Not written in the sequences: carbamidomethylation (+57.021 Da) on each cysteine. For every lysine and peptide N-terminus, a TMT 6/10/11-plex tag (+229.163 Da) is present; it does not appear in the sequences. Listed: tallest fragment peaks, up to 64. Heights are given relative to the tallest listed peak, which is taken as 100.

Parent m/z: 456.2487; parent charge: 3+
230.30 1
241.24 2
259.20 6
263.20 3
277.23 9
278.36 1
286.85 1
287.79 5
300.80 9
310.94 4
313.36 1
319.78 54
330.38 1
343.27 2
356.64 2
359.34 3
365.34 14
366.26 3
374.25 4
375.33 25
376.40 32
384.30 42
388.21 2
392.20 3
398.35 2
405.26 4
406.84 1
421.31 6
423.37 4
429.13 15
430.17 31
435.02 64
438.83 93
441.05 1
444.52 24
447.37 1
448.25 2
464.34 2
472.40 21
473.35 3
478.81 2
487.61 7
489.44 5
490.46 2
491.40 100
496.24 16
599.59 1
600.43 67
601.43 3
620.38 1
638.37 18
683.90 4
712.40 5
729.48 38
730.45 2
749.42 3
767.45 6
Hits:
1. ELQEM(ox)DK - 99%
Modifications: oxidation on M5
Formula: C52[13C]8H101N11[15N]2O20S
Calculated monoisotopic mass: 1365.7216 Da
Mass error: +2.0 ppm
Matched intensity: 71%
Bond coverage: 5 of 6
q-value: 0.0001
From protein: Rho GDP-dissociation inhibitor 2 (ARHGDIB, P52566)
Species: Homo sapiens
Observed mass: 1365.724 Da
Peaks accounted for: 376.40 -> y1 | 491.40 -> y2 | 638.37 -> y3 | 319.78 -> y3^2 | 767.45 -> y4 | 384.30 -> y4^2 | 472.40 -> b2 | 600.43 -> b3 | 300.80 -> b3^2 | 729.48 -> b4 | 365.34 -> b4^2 | 438.83 -> b5^2 | 749.42 -> y4-18 | 375.33 -> y4-18^2 | 712.40 -> b4-17 | 444.52 -> a2 | 601.43 -> b3+i | 730.45 -> b4+i

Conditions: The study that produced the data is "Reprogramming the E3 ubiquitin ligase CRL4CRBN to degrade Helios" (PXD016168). Sample from Homo sapiens. The sample: run type: fraction series; strain: Jurkat; material: cells; health: T-cell acute lymphoblastic leukemia cell line; time: 4 hours; tmt channels: vehicle (DMSO) x3, ALV1 1 µM, ALV2 1 µM; fraction: 8. Digestion: trypsin. Fragmentation was carried out by CID, with Orbitrap Fusion Lumos as the instrument. MS2 resolution: low (0.5 m/z tolerance).